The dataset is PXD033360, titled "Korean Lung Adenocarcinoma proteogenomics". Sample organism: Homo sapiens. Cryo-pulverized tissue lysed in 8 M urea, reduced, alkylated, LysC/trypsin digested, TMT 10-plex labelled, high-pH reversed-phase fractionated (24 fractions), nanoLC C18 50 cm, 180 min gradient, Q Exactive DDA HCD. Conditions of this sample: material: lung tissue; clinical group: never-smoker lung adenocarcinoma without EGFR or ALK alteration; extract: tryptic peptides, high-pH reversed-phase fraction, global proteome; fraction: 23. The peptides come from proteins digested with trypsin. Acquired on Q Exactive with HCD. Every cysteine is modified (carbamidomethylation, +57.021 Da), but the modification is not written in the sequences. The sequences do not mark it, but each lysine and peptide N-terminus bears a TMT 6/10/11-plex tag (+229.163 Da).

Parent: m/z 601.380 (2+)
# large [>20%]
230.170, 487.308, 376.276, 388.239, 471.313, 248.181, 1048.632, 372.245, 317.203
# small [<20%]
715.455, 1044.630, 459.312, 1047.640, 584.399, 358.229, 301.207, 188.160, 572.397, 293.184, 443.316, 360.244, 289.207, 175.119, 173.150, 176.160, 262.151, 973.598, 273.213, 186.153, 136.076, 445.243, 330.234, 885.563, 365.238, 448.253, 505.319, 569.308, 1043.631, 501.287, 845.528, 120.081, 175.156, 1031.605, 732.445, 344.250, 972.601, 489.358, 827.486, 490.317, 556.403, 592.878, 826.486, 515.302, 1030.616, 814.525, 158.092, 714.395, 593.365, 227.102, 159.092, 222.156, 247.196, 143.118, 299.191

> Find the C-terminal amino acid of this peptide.
Residue: lysine (K).

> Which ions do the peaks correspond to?
| m/z | ion |
|---|---|
| 376.276 | y1 |
| 505.319 | y2 |
| 715.455 | y4 |
| 358.229 | y4^2 |
| 814.525 | y5 |
| 885.563 | y6 |
| 317.203 | b1 |
| 388.239 | b2 |
| 487.308 | b3 |
| 826.486 | b6 |
| 289.207 | a1 |
| 360.244 | a2 |
| 459.312 | a3 |
| 230.170 | intact tag |

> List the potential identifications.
{"SAVIPEK": "85%"}

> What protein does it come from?
STAM-binding protein (STAMBP, O95630), residues 82 to 88.

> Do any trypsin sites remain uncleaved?
No, none.

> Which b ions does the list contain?
b1, b2, b3 and b6.